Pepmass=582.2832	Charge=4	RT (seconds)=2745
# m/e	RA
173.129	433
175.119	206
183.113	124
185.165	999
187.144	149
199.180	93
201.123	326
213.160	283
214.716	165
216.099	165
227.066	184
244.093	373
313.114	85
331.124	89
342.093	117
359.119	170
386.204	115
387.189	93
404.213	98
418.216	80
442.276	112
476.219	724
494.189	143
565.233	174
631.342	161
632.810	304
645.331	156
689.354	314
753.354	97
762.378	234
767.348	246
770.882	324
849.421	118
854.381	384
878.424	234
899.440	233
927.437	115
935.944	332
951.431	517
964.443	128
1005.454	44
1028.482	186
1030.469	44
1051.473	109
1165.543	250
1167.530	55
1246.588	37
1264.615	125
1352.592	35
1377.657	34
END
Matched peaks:
185.17  a2
244.09  int DQ
935.94  y15++
770.88  y12++
689.35  y11++
632.81  y10++
213.16  b2
1165.54  y9
762.38  y6
878.42  y14++
899.44  y7
1028.48  y8
359.12  int DQD
216.10  int SQ
631.34  y5
494.19  int DSQY
1264.62  y10
927.44  y15-NH3++
386.20  y3-H2O
404.21  y3
387.19  y3-NH3
331.12  int QDS
313.11  int QDS-H2O
Likeliest peptide: VLDQDSQYIVHEHMNIQEK (prob. 99%)
Chemical formula: C100H156N28O34S
Intensity explained: 53%
Backbone bonds with an ion: 12 of 18
Measured neutral mass: 2325.104 Da
Residues the ladder does not order: V1-L2, D3-Q4, S6-Q7, N15-I16, Q17-K19

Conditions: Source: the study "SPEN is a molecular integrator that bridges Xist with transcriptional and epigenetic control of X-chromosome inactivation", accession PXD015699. Material from Mus musculus was analysed. Sample conditions: material: nuclear extract; extract: GFP-trap immunoprecipitate. Digestion was done with trypsin. Instrument used: Q Exactive HF-X. Fragmentation used: HCD.